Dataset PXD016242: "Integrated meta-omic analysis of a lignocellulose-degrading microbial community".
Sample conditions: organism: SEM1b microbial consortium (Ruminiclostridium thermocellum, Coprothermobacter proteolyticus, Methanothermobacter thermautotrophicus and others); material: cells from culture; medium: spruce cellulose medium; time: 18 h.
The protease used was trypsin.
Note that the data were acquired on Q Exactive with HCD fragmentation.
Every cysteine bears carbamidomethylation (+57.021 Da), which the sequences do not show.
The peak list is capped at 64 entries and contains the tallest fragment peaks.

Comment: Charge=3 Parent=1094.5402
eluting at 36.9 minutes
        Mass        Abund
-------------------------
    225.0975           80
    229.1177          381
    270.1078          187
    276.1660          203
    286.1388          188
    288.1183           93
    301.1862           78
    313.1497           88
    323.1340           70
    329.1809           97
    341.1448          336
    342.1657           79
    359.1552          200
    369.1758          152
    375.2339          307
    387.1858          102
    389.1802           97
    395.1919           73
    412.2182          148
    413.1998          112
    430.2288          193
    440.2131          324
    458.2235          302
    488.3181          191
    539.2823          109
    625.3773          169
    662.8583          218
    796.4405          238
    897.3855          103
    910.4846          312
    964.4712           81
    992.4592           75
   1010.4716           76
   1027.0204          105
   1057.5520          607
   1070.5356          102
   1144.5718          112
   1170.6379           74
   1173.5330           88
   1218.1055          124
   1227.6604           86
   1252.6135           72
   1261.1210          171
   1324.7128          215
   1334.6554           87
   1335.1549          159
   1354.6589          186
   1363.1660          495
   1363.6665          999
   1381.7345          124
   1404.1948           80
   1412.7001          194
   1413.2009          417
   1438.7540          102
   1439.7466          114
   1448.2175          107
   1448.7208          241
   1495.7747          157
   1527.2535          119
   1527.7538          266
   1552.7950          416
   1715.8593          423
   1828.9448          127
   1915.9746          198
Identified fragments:
mz,ion
276.17,y2
375.23,y3
488.32,y4
625.38,y5
796.44,y7
910.48,y8
1057.55,y9
1170.64,y10
1227.66,y11
1324.71,y12
662.86,y12++
1381.73,y13
1438.75,y14
1495.77,y15
1552.80,y16
1715.86,y17
1828.94,y18
1915.97,y19
1027.02,y20++
1070.54,y21++
1261.12,y24++
1334.66,y25++
1363.17,y26++
1412.70,y27++
1448.22,y28++
1527.25,y30++
229.12,b2
286.14,b3
387.19,b4
458.22,b5
1252.61,y24-NH3++
1354.66,y26-NH3++
1404.19,y27-NH3++
369.18,b4-H2O
440.21,b5-H2O
539.28,b6-H2O
430.23,a5
225.10,int. SH
270.11,int. EGT-H2O
288.12,int. EGT
329.18,int. GTAV
359.16,int. EGTA
1335.15,y25++ isotope
1363.67,y26++ isotope
1413.20,y27++ isotope
1439.75,y14 isotope
1448.72,y28++ isotope
1527.75,y30++ isotope
Candidate: VEGTAVGFSFFSHSIYGGGGPGIFNGNHIVTR
Certainty: 99%
Competing matches: -
Chemical formula: C150H217N41O43
Mass error: -2.0 ppm
Intensity explained: 86%